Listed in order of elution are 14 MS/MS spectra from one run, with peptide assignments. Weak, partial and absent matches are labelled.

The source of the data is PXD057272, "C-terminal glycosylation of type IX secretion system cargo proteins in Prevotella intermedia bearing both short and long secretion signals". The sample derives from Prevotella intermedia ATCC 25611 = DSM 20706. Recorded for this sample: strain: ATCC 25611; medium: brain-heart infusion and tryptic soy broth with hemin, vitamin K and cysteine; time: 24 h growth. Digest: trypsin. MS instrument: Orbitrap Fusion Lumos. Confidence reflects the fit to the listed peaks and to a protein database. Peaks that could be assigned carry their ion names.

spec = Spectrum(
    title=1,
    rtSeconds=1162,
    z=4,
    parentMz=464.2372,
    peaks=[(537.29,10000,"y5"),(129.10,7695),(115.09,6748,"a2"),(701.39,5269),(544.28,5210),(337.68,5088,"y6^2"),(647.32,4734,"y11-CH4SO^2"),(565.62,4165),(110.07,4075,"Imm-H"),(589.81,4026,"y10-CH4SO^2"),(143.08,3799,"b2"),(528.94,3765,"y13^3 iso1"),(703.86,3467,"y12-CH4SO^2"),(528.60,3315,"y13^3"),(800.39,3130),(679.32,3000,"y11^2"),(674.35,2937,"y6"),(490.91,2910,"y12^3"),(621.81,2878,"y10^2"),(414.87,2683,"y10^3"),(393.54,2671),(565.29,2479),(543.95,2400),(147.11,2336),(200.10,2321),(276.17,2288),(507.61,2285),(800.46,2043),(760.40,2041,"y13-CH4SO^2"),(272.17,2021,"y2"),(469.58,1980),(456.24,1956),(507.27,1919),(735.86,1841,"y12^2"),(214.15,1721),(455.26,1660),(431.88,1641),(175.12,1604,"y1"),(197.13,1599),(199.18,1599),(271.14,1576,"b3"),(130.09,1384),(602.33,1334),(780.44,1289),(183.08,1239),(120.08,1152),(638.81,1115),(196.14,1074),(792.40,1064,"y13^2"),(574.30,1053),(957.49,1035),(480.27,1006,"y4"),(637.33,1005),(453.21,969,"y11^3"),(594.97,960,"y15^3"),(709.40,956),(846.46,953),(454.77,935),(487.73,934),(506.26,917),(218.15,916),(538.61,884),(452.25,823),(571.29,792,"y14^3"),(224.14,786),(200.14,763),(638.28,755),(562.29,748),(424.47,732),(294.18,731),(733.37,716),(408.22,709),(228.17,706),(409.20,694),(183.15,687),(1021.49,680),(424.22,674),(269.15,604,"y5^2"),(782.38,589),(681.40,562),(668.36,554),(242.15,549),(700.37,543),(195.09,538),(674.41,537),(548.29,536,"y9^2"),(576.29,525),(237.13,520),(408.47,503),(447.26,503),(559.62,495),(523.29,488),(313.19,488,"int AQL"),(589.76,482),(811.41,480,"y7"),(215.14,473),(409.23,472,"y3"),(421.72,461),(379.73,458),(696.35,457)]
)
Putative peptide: AAQLIDM[+15.9949]RQHHGAHPR
Confidence in the match: near certain
Precursor error: -1.6 ppm
Matched intensity: 45%
Precursor neutral mass: 1852.920 Da
Probable second peptide in the scan: KYNQTFK, 2+, precursor 464.75. Ions: 147.11: y1, 294.18: y2, 523.29: y4, 637.33: y5, 782.38: b6, 800.39: y6

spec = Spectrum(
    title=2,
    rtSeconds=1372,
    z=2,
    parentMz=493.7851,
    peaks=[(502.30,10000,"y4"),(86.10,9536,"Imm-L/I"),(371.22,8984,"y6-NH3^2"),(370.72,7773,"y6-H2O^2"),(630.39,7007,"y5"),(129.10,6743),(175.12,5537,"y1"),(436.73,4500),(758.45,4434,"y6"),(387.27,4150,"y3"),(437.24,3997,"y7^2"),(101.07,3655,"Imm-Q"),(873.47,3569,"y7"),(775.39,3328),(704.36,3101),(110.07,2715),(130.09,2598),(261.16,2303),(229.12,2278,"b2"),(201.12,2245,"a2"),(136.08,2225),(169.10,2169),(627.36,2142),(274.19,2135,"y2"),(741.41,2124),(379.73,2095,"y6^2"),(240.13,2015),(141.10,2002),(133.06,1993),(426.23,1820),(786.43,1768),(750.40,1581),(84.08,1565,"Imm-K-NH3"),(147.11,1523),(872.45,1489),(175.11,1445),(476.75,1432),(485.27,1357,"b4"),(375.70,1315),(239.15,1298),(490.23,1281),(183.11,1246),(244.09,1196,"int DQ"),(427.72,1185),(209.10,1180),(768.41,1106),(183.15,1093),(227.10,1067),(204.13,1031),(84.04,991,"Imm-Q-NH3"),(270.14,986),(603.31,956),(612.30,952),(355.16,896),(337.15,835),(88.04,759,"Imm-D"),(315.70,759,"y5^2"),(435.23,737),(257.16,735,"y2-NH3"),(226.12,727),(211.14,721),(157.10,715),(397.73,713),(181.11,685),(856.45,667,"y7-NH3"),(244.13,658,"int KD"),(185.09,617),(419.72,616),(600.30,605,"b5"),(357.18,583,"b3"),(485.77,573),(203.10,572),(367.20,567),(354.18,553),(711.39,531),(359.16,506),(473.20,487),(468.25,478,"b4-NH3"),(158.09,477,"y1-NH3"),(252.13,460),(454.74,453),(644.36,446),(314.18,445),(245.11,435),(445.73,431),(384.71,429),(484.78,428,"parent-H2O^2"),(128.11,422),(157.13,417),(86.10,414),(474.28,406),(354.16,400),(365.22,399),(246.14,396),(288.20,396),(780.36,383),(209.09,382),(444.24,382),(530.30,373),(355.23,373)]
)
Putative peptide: LDQKDIVR
Confidence in the match: near certain
Precursor error: +0.0 ppm
Matched intensity: 51%
Precursor neutral mass: 985.556 Da

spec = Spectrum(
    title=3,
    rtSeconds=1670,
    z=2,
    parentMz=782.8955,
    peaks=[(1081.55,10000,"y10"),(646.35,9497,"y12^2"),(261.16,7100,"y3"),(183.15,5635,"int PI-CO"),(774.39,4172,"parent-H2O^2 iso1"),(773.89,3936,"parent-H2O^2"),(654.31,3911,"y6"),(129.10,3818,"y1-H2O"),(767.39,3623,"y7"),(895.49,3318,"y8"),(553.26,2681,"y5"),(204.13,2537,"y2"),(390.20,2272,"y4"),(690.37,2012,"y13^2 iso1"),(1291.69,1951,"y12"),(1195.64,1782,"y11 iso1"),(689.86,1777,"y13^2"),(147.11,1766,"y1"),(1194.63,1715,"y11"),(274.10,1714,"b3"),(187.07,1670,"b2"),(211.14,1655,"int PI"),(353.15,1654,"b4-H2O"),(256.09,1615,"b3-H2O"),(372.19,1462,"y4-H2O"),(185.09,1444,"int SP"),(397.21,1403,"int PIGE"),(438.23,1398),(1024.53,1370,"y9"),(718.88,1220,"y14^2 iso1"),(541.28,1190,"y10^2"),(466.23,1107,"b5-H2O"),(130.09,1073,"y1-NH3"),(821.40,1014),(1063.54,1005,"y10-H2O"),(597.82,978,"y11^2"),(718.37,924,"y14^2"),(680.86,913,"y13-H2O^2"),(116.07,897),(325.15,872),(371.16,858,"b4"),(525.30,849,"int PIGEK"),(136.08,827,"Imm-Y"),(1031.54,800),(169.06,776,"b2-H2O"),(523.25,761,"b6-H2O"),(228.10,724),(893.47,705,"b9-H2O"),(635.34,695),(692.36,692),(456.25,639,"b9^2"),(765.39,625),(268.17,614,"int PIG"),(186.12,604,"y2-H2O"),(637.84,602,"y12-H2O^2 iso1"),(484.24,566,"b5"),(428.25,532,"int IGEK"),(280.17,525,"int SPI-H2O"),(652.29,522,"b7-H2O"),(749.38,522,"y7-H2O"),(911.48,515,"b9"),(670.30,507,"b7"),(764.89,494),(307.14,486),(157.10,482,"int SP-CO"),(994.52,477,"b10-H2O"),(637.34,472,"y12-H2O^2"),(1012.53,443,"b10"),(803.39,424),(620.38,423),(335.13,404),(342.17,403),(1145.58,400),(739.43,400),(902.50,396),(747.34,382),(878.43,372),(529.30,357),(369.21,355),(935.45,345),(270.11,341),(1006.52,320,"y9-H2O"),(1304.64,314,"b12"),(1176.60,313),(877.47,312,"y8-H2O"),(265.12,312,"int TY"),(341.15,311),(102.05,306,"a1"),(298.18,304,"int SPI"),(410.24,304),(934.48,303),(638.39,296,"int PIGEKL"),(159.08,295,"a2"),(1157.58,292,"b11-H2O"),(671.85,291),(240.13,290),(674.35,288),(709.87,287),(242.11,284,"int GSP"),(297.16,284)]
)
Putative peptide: EGSPIGEKLTYEGGK
Confidence in the match: near certain
Precursor error: -1.0 ppm
Matched intensity: 87%
Precursor neutral mass: 1563.776 Da

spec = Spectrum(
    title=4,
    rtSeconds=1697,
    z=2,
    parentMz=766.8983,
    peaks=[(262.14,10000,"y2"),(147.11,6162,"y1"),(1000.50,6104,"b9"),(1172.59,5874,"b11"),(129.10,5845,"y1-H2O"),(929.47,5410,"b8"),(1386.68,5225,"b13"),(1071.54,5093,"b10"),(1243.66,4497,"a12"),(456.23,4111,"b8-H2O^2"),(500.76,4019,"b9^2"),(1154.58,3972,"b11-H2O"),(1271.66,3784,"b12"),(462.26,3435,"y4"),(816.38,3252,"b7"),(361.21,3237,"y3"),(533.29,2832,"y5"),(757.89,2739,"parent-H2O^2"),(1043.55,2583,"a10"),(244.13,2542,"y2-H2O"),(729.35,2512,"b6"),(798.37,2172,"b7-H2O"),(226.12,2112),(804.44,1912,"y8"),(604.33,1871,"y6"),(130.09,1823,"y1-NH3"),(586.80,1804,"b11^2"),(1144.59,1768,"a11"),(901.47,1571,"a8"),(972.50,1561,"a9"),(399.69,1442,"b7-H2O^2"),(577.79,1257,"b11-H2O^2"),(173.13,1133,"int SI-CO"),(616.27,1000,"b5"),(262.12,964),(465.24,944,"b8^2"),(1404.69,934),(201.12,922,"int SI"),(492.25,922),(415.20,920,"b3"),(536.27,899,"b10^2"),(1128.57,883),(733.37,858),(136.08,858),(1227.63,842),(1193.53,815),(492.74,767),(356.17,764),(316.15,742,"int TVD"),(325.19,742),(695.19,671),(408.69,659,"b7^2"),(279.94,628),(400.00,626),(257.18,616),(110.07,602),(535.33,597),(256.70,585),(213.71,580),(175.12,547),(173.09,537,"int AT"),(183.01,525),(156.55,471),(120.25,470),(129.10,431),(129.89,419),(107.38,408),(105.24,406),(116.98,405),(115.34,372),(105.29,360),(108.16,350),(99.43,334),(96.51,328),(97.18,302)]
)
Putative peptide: REENSISLAATVDK
Confidence in the match: near certain
Precursor error: -1.4 ppm
Matched intensity: 84%
Precursor neutral mass: 1531.782 Da

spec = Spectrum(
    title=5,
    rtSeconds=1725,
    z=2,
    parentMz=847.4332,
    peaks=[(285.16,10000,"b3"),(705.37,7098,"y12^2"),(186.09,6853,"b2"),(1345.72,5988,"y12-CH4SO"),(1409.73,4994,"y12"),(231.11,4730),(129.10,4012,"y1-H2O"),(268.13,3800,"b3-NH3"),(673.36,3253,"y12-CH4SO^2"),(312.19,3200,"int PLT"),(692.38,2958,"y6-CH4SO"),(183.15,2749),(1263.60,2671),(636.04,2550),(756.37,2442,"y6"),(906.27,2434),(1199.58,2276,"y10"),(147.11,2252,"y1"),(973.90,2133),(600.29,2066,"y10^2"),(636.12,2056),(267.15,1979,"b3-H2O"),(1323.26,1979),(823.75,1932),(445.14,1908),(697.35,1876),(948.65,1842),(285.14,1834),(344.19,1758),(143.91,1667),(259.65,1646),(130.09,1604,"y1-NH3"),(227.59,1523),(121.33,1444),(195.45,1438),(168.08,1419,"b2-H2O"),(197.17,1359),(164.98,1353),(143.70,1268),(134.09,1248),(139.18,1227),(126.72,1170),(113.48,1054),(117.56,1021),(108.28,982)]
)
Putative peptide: QGVPLTLNDGKM[+15.9949]NYK
Confidence in the match: very likely
Precursor error: +0.8 ppm
Matched intensity: 57%
Precursor neutral mass: 1692.852 Da

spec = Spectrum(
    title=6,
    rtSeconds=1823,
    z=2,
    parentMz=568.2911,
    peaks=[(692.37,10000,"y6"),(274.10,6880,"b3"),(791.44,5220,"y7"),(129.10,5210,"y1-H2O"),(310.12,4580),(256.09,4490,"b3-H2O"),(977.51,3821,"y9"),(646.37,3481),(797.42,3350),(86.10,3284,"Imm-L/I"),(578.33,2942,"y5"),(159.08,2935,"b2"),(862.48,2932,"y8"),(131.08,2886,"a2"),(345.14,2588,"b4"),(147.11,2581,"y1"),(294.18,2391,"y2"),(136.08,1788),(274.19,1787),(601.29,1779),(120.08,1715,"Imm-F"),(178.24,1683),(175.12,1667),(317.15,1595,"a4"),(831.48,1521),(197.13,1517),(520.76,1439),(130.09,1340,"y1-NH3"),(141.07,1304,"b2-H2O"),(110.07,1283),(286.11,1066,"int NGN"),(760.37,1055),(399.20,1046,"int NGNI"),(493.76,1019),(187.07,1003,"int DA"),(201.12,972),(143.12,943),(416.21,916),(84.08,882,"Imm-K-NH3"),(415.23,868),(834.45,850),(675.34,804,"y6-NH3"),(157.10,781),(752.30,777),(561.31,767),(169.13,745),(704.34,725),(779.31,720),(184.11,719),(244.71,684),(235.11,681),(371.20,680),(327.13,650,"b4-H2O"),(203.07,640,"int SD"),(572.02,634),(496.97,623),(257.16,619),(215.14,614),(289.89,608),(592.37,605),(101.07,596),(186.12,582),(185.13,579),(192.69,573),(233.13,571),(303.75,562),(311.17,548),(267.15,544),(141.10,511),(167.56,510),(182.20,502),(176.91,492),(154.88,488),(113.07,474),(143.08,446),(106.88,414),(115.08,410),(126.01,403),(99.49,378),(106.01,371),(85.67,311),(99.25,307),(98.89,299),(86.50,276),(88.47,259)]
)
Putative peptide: ASDAVNGNIFK
Confidence in the match: near certain
Precursor error: +0.6 ppm
Matched intensity: 56%
Precursor neutral mass: 1134.568 Da

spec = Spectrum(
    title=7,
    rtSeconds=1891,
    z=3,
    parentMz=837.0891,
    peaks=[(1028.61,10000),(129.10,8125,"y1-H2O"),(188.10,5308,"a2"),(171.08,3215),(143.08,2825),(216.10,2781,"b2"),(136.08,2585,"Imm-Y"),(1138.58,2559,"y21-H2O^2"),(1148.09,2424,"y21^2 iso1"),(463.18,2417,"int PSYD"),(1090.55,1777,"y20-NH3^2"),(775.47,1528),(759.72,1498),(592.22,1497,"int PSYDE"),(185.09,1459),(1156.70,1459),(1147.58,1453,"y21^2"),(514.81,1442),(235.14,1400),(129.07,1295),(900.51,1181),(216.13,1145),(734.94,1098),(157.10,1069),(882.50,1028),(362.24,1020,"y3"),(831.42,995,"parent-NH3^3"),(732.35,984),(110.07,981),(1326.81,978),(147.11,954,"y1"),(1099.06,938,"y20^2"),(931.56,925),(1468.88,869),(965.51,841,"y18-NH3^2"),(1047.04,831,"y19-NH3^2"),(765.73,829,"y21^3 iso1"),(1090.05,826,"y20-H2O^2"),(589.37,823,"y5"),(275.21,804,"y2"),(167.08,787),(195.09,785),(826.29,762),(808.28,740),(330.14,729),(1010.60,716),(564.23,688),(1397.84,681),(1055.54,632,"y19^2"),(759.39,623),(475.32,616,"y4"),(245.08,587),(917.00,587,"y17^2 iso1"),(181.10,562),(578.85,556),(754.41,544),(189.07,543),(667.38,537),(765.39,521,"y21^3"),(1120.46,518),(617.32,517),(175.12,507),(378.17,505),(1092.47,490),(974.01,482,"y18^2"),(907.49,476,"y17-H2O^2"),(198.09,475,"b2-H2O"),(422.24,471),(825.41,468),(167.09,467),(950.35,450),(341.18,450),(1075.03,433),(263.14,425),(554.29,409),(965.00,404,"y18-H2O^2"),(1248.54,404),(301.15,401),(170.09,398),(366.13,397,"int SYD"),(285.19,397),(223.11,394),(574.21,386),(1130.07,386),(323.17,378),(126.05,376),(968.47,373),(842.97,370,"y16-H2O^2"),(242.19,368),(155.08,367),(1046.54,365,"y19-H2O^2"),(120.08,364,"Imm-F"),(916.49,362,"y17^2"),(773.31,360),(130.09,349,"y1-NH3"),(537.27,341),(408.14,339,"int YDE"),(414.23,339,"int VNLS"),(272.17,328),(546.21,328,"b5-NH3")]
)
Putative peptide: NTPSYDEWSAGFKPGIAVNLSKK
Confidence in the match: very likely
Precursor error: -7.7 ppm
Matched intensity: 45%
Precursor neutral mass: 2508.245 Da

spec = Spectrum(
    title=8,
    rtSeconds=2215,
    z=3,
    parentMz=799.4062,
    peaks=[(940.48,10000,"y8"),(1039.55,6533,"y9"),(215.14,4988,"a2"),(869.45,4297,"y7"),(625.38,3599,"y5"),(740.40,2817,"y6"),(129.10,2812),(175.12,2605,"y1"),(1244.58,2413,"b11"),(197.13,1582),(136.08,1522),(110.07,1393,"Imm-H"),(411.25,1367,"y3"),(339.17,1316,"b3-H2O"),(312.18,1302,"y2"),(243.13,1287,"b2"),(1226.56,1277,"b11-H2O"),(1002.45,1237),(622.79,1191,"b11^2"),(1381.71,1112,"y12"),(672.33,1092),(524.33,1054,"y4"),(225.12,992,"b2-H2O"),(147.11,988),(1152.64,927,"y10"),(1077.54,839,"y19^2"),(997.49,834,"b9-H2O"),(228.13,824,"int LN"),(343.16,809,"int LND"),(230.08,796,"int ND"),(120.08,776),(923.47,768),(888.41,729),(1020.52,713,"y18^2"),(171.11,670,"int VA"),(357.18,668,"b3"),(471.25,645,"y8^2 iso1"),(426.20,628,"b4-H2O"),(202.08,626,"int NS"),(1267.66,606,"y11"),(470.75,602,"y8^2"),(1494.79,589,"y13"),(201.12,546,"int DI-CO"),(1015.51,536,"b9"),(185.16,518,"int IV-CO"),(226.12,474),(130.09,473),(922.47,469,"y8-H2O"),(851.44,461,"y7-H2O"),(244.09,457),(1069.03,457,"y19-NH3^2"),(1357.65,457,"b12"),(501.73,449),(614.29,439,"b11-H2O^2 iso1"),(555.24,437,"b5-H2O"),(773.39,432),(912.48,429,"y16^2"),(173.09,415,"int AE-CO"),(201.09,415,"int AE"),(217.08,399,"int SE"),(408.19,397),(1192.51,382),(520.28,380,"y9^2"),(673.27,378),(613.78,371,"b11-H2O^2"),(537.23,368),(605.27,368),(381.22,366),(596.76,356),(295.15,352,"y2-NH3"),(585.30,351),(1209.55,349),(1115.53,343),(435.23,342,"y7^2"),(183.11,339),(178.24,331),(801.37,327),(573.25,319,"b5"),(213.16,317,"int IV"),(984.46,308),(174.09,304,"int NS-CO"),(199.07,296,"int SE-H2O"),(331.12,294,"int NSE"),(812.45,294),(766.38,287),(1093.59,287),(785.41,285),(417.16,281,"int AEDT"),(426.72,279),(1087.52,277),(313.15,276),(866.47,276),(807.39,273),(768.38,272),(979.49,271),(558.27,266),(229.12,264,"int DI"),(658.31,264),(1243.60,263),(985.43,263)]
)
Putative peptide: ELNSESNKLNDIVAEDTLVHR
Confidence in the match: near certain
Precursor error: -0.5 ppm
Matched intensity: 75%
Precursor neutral mass: 2395.197 Da

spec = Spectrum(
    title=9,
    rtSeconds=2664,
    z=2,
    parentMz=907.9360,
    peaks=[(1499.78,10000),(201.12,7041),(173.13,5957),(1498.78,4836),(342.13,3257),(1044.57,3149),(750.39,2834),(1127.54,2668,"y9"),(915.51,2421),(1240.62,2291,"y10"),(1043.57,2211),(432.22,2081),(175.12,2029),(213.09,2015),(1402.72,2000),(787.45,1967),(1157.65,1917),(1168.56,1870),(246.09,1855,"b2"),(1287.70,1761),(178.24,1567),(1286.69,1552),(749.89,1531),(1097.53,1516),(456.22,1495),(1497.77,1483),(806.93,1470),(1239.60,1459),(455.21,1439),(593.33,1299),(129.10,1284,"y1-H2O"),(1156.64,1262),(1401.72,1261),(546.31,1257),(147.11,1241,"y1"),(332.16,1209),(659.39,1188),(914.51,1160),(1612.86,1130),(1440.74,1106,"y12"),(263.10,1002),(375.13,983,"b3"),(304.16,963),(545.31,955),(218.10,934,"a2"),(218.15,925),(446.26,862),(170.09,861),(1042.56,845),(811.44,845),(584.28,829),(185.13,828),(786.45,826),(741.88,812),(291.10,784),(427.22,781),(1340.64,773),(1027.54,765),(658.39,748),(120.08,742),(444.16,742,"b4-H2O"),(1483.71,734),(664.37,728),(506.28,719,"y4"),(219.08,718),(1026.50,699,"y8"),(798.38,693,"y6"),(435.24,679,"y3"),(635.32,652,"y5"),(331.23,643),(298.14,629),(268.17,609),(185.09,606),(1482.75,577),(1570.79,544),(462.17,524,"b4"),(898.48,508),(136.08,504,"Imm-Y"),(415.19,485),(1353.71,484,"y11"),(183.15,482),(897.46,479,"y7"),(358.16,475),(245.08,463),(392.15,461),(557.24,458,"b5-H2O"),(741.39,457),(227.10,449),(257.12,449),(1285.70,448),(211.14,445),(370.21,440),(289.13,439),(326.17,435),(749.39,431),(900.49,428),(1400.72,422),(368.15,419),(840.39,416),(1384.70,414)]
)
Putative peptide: NMESLLTEVYEAC[+57.0215]KK
Confidence in the match: very likely
Precursor error: -0.9 ppm
Matched intensity: 15%
Precursor neutral mass: 1813.857 Da

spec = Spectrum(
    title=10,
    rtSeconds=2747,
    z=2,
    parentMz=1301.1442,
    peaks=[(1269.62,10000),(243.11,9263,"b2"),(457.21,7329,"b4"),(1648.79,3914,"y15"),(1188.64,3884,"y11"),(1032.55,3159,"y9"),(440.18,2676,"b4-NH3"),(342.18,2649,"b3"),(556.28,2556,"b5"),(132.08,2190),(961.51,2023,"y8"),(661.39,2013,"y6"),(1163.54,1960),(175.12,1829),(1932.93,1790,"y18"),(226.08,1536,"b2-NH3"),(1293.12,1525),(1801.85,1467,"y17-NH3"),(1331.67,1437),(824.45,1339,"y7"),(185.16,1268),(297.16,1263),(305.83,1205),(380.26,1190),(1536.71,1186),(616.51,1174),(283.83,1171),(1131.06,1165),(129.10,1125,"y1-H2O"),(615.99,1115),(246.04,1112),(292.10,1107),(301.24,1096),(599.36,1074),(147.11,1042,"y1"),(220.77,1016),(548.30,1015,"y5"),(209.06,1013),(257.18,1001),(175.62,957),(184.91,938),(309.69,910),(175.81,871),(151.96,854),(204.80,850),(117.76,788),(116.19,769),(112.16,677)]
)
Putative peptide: NQVDVINGISEEDGVAHYLNSSLK
Confidence in the match: near certain
Precursor error: +0.8 ppm
Matched intensity: 52%
Precursor neutral mass: 2600.274 Da

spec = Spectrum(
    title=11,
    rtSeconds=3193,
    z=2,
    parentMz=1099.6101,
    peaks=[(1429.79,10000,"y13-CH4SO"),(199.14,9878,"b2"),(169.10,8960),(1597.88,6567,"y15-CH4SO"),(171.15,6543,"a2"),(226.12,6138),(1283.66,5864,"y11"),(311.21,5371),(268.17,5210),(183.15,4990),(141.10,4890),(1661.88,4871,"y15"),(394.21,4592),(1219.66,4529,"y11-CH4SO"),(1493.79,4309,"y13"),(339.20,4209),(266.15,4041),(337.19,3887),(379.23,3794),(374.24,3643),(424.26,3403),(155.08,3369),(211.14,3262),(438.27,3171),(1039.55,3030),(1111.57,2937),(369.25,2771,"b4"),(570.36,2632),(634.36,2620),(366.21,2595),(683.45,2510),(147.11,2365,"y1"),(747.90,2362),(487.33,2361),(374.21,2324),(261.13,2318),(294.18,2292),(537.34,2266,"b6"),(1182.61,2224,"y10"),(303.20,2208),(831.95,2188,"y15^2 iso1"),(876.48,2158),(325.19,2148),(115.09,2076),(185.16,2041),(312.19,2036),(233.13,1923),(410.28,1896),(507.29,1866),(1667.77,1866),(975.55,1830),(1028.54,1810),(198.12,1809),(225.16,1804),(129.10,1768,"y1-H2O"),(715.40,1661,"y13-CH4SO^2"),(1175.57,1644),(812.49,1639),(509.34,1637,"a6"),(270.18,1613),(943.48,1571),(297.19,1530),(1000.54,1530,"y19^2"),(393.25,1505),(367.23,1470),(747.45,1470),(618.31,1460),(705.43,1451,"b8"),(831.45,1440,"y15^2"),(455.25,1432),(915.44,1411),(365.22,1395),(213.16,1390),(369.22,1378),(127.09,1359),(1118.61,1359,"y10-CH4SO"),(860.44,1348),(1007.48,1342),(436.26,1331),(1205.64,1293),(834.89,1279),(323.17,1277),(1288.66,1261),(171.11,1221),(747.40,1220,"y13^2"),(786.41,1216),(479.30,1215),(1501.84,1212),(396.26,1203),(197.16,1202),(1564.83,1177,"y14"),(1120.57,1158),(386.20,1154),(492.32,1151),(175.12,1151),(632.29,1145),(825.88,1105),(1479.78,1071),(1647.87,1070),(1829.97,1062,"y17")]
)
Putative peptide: VVIGPAPAPITEYELM[+15.9949]IAGIK
Confidence in the match: very likely
Precursor error: -0.5 ppm
Matched intensity: 31%
Precursor neutral mass: 2197.206 Da

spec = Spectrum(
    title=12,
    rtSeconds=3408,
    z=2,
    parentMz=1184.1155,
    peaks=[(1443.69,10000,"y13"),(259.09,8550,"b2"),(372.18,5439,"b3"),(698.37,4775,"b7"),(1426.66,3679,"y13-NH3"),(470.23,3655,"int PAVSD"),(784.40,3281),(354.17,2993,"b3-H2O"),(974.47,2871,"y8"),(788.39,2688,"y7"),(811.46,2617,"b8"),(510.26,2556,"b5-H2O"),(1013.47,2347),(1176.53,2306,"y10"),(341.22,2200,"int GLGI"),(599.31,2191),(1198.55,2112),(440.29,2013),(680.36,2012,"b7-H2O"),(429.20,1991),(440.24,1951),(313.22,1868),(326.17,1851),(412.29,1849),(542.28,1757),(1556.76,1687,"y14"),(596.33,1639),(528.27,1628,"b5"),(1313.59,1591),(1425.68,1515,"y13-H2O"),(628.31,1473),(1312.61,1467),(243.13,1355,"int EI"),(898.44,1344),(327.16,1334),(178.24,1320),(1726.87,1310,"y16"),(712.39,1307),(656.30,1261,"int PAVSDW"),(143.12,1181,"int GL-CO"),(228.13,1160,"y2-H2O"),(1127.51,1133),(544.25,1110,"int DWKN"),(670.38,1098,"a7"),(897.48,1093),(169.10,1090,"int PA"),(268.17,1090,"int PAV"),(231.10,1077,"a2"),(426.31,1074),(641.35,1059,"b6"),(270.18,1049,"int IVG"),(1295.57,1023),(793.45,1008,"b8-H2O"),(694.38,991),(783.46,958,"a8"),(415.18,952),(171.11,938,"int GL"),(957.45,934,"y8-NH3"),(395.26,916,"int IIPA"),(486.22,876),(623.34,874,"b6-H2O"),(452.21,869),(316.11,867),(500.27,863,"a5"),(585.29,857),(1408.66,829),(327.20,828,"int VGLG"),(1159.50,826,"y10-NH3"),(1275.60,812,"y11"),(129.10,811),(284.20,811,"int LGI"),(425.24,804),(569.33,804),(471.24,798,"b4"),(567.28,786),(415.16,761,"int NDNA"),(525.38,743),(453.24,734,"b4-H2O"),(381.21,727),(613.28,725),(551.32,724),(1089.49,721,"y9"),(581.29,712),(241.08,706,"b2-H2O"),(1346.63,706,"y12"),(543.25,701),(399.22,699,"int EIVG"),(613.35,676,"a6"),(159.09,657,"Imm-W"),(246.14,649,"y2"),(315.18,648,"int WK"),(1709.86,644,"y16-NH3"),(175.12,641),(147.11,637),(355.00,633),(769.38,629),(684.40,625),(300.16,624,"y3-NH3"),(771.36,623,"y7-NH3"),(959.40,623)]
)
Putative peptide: EEIVGLGIIPAVSDWKNDNANL
Confidence in the match: near certain
Precursor error: +2.0 ppm
Matched intensity: 63%
Protein: Malate dehydrogenase (CTM46_00635, A0A0H5B2W5)
Precursor neutral mass: 2366.216 Da

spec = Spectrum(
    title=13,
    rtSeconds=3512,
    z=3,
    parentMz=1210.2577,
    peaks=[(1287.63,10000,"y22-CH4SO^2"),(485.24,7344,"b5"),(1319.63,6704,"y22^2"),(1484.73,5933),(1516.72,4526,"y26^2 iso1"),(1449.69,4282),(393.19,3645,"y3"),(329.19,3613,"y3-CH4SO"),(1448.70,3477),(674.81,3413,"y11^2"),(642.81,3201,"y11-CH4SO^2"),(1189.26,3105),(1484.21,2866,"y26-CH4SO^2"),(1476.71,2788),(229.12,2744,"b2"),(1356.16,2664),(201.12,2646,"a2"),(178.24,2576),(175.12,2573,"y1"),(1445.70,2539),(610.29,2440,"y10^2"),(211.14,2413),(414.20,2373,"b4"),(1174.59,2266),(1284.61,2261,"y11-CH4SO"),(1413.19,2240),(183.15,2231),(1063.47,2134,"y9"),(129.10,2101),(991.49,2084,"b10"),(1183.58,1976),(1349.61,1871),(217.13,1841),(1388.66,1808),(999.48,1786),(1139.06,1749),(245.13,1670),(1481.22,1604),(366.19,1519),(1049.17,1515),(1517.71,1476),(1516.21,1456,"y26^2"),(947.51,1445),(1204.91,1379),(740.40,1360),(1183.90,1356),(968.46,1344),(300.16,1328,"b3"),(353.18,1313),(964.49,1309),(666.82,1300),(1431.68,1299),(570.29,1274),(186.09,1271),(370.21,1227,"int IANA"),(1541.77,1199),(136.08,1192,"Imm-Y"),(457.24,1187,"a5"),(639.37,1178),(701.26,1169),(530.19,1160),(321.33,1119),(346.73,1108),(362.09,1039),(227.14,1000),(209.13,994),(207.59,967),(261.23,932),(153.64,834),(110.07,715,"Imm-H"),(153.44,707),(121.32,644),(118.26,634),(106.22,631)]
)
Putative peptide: DIANAIAANHPEAYLMMLLIDERPEEVTDM[+15.9949]AR
Confidence in the match: very likely
Precursor error: +3.9 ppm
Matched intensity: 45%
Protein: Transcription termination factor Rho (rho, A0A2D3LNI0)
Precursor neutral mass: 3627.751 Da

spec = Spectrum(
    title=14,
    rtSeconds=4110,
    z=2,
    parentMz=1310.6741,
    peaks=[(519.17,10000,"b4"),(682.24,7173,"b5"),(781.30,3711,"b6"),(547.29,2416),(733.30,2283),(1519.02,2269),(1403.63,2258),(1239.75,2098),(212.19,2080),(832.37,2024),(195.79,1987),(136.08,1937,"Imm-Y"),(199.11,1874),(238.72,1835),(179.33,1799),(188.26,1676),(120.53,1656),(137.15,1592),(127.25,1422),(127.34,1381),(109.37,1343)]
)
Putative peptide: [-17.0265]-QEYDYVLVDTAPVGLVTDTLQIGK
Confidence in the match: toss-up
Precursor neutral mass: 2619.334 Da